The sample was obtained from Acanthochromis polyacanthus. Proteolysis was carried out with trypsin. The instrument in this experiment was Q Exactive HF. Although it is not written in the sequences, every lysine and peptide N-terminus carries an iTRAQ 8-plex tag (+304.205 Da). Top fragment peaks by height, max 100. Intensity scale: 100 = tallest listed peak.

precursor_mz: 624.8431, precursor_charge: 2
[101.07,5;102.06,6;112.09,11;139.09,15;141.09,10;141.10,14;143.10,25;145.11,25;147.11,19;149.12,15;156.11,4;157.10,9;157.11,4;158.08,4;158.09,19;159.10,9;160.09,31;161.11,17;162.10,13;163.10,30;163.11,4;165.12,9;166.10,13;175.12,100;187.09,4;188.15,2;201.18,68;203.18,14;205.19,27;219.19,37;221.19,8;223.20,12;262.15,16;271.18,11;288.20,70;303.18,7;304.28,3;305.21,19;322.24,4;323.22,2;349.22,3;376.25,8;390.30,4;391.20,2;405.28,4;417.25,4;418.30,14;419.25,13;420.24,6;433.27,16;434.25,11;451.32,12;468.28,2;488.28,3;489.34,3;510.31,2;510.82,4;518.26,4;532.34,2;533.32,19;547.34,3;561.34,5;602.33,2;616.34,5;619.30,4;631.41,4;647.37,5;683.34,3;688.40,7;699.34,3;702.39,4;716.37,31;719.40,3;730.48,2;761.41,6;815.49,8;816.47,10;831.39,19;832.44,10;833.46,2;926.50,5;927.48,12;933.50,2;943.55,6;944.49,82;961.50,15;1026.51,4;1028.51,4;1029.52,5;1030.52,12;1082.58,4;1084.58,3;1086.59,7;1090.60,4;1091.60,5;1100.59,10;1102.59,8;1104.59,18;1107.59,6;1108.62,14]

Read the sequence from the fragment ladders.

The precursor ion (m/z 624.8431, charge 2+) has a neutral mass of 1247.672 Da.

y ions in order from the C-terminus, measured from water plus a proton (19.018):
y1 175.12: +156.10 = R
y2 288.20: +113.08 = L/I
y3 417.25: +129.05 = E
y4 488.28: +71.03 = A
y5 602.33: +114.05 = N
y6 716.37: +114.04 = N
y7 831.39: +115.02 = D
From the final y ion to the full peptide (MH+): 417.29 = L/I with the terminal +304.21

b-ion series, N-terminus onward, starting at 1.007 (a proton):
b1 418.30: +417.29 = L/I with the terminal +304.21
b2 533.32: +115.02 = D
b3 647.37: +114.05 = N
b4 761.41: +114.04 = N
b5 832.44: +71.03 = A
b6 961.50: +129.06 = E
Interval from the last b ion to the full peptide (MH+ less H2O): 269.17 = maybe L/I + R; order not shown

Peptide matched to the spectrum: LDNNAELR, computed mass 1247.678 Da. These steps cannot tell L from I.

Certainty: 0.99
Annotated peaks:
y1: 175.12
y2: 288.20
y3: 417.25
y4: 488.28
y5: 602.33
y6: 716.37
y7: 831.39
b1: 418.30
b2: 533.32
b3: 647.37
b4: 761.41
b5: 832.44
b6: 961.50
y1-H2O: 157.11
y1-NH3: 158.09
y2-NH3: 271.18
y6-NH3: 699.34
a1: 390.30
immonium E: 102.06
immonium R-NH3: 112.09